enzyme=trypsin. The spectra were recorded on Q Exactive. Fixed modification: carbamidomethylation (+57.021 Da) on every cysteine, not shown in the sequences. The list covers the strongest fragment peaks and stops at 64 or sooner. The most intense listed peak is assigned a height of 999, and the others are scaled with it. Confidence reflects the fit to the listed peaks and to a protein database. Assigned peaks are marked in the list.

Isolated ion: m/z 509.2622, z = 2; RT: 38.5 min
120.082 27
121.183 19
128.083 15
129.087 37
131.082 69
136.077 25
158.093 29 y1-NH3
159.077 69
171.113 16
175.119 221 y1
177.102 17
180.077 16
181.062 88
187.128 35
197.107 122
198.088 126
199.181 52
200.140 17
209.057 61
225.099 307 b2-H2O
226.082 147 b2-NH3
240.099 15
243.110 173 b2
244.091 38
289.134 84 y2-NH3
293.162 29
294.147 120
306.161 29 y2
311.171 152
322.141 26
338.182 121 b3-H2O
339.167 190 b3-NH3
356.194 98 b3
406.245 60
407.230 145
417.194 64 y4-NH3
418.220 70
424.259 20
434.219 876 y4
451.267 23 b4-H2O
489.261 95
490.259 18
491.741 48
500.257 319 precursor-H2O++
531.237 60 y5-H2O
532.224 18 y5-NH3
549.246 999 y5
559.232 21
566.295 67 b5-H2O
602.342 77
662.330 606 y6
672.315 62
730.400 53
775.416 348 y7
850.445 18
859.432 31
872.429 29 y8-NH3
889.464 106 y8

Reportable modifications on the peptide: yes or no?
No modifications to list.

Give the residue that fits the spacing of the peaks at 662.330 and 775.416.
Subtraction gives 113.086, which matches the residue mass of leucine or isoleucine (L/I) (113.084).

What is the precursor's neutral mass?
Result 1016.510 Da; calc: (m/z − 1.00728) × 2.

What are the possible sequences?
QNLIDGAMR
How sure: firm

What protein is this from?
ABC transporter, periplasmic substrate-binding protein (BruAb2_0753, Q577M9), residues 289 to 297.

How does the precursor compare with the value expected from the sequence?
The deviation from the calculated m/z of 509.2609 is +2.5 ppm.